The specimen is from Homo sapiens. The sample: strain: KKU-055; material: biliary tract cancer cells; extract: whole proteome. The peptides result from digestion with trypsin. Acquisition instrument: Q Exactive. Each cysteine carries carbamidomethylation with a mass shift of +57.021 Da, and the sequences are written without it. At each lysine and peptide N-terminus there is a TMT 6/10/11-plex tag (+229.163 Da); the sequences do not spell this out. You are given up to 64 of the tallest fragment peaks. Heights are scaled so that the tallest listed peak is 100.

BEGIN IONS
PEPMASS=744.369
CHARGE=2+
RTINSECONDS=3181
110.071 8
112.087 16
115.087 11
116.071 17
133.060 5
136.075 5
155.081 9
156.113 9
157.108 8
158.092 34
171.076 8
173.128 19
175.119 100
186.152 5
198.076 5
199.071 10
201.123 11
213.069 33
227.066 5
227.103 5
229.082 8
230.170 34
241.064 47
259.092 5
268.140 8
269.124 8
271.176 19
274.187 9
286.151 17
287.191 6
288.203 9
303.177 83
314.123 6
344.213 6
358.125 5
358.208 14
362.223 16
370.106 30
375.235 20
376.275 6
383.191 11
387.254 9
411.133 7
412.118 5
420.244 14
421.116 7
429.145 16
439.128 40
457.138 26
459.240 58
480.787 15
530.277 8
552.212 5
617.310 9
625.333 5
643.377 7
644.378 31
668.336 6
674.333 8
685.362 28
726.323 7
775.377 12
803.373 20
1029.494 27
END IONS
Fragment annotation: 175.119 [y1 +R], 303.177 [y2 +Q], 685.362 [y6], 1029.494 [y10], 287.191 [b1 +G], 344.213 [b2 +G], 459.240 [b3 +N[+0.9840]], 530.277 [b4 +A], 617.310 [b5 +S], 674.333 [b6 +G], 803.373 [b7 +E], 157.108 [y1-H2O], 158.092 [y1-NH3], 286.151 [y2-NH3], 668.336 [y6-NH3], 775.377 [a7], 383.191 [PGLD internal], 112.087 [imm R-NH3], 230.170 [intact tag]
Proposed peptide: GGN[+0.9840]ASGEPGLDQR
Assignment confidence: 99%
Alternatives: nothing close
Modifications: deamidation on N3 | Theoretical neutral mass: 1486.7215 Da | Intensity explained: 46% | Bonds covered: 9 of 12 | Species: Homo sapiens | Observed mass: 1486.723 Da